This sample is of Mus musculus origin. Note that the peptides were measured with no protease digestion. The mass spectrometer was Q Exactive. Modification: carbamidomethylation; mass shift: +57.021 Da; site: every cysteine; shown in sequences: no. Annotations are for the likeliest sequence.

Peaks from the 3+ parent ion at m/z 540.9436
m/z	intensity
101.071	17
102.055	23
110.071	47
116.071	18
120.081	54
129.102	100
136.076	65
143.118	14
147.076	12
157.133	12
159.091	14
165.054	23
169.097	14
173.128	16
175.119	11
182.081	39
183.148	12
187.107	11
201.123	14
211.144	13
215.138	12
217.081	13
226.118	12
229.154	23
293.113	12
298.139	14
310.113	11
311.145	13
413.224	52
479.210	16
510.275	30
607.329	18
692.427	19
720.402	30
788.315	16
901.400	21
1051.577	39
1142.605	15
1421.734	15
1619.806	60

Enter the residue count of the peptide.
Its length is 14 residues.

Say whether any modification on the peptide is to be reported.
No modification to report.

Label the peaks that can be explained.
136.076 Y immonium | 413.224 b3 | 110.071 H immonium | 182.081 y1 | 510.275 b4 | 720.402 b6 | 102.055 E immonium | 901.400 y8 | 607.329 b5 | 101.071 a1 | 788.315 y7 | 479.210 y4 | 1421.734 b13-H2O | 1142.605 b10 | 169.097 internal-PA | 298.139 internal-PAE | 211.144 internal-PL | 183.148 internal-PL-CO | 293.113 y2-H2O | 226.118 internal-QP | 310.113 internal-GDH

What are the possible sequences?
* QRQPPLLGDHPAEY	0.99

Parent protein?
Heterogeneous nuclear ribonucleoprotein L (Hnrnpl, Q8R081), residues 301 to 314.

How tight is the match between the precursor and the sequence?
The theoretical m/z is 540.9425, which gives an error of +2.1 ppm.

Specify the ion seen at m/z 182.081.
The ion observed at m/z 182.081 is y1. It represents the last residue (Y), charge 1+.